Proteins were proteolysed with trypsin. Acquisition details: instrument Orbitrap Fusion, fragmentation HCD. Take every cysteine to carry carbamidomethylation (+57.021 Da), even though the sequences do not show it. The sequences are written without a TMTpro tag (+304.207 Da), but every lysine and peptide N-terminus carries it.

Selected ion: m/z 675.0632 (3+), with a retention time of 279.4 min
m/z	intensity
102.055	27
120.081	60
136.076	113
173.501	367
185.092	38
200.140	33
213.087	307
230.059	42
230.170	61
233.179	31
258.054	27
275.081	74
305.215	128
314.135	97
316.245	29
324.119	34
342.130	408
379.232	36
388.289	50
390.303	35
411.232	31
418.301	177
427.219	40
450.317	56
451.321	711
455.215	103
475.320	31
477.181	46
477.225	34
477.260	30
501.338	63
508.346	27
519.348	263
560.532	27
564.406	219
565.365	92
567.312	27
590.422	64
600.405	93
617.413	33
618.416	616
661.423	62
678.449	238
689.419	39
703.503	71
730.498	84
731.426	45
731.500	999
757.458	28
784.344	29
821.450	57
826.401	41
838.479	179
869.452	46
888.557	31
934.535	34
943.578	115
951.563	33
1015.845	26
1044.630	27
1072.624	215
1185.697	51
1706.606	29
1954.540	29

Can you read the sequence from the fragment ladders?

Given a precursor m/z of 675.0632 and a charge of 3+, the neutral mass equals 2022.168 Da.

y ladder as read from the C-terminus, with water plus a proton (19.018) as the base:
y1 451.321: +432.303 = K(+304.21)
y2 564.406: +113.085 = L/I
y3 678.449: +114.043 = N
y4 838.479: +160.030 = C(+57.02)
y5 951.563: +113.084 = L/I
Step from the final y ion to the whole peptide (MH+): 1071.61 = an open gap

From a start of one proton (1.007), the b ions read from the N-terminal end:
b1 418.301: +417.294 = L/I with the terminal +304.21
b2 519.348: +101.047 = T
b3 618.416: +99.068 = V
b4 731.500: +113.084 = L/I
b6 943.578: +212.078 = possibly D + P
b7 1072.624: +129.046 = E

Sequence with mass gaps: LTVL<gap 212.078>ELCNLK. Leu and Ile weigh the same, so both are written L.

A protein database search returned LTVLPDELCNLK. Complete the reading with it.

212.078 = PD (calculated 212.080)
Peptide mass: 2022.168 Da (calculated).

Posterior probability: 0.99
Marked peaks: 102.055 = immonium E, 185.092 = internal PD-28, 213.087 = internal PD, 275.081 = internal CN, 305.215 = whole tag, 324.119 = internal PDE-18, 342.130 = internal PDE, 390.303 = a1, 411.232 = y4-17^2, 418.301 = b1, 451.321 = y1, 455.215 = internal LPDE, 501.338 = b2-18, 519.348 = b2, 564.406 = y2, 590.422 = a3, 600.405 = b3-18, 618.416 = b3, 661.423 = y3-17, 678.449 = y3, 703.503 = a4, 731.500 = b4, 821.450 = y4-17, 838.479 = y4, 934.535 = y5-17, 943.578 = b6, 951.563 = y5, 1044.630 = a7, 1072.624 = b7